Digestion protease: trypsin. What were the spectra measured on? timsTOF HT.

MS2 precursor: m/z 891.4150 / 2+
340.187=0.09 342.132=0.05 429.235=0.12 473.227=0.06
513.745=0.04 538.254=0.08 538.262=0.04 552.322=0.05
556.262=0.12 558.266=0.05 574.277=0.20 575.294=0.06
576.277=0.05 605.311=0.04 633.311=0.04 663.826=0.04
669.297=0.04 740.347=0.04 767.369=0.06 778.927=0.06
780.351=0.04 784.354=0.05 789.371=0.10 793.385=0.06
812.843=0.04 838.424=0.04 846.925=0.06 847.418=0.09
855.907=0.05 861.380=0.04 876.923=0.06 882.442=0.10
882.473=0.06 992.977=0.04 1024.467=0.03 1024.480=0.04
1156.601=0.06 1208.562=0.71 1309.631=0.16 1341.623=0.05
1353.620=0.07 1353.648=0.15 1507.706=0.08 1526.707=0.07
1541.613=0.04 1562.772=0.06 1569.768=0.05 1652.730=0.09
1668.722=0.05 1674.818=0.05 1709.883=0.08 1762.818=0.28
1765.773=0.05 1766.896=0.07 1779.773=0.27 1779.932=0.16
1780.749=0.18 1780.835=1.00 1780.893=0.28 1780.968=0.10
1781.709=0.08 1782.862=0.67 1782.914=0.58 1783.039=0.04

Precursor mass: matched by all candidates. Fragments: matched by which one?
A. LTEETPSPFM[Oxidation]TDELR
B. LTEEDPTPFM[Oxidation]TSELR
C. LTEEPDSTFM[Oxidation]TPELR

A.

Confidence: confident, 99%
Explained peaks: y5 = 633.311; y6 = 780.351; y8 = 1024.480; y9 2+ = 556.262; y10 = 1208.562; y11 = 1309.631; y13 2+ = 784.354; y14 = 1668.722; b4 = 473.227; b5 = 574.277; b7-H2O = 740.347